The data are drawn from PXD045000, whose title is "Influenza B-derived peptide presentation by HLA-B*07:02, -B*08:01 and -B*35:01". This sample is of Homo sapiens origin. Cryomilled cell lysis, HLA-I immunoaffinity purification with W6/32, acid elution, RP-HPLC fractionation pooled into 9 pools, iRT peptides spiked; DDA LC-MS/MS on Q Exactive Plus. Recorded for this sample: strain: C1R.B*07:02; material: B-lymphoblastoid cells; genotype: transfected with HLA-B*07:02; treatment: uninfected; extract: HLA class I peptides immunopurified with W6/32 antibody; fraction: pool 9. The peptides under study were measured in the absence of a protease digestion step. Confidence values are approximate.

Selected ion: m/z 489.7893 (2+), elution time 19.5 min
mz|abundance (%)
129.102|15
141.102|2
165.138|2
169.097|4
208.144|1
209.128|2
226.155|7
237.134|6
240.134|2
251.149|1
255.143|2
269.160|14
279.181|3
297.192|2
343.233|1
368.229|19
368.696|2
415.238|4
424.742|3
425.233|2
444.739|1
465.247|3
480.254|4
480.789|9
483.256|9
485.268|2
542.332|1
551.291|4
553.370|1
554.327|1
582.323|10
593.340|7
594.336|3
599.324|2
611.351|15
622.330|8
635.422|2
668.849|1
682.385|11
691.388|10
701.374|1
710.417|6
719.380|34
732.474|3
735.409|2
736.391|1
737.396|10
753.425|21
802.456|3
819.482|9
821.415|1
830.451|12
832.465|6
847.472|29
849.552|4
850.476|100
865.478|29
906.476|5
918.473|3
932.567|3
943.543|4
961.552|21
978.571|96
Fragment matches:
269.160  y2+ +HL
483.256  y4+ +DV
682.385  y6+ +AK
753.425  y7+ +A
850.476  y8+ +P
226.155  b2+ +KP
297.192  b3+ +A
368.229  b4+ +A
611.351  b6+ +KD
710.417  b7+ +V
847.472  b8+ +H
251.149  y2-H2O+
465.247  y4-H2O+
735.409  y7-H2O+
736.391  y7-NH3+
832.465  y8-H2O+
208.144  b2-H2O+
209.128  b2-NH3+
279.181  b3-H2O+
593.340  b6-H2O+
830.451  b8-NH3+
415.238  b8-H2O++
819.482  a8+
480.789  parent-H2O++
978.571  parent+
141.102  internal PA-CO
169.097  internal PA
237.134  internal VH
240.134  internal PAA
480.254  internal KDVH
582.323  internal PAAKDV
Candidate: KPAAKDVHL [99%]
Chemical formula: C44H75N13O12
Calculated mass: 977.5658 Da
Precursor mass error: -1.8 ppm
Share of listed intensity explained: 69%
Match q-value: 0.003
Protein match: Protein O-glucosyltransferase 1 (POGLUT1, Q8NBL1)
Species: Homo sapiens
Order taken from the database: none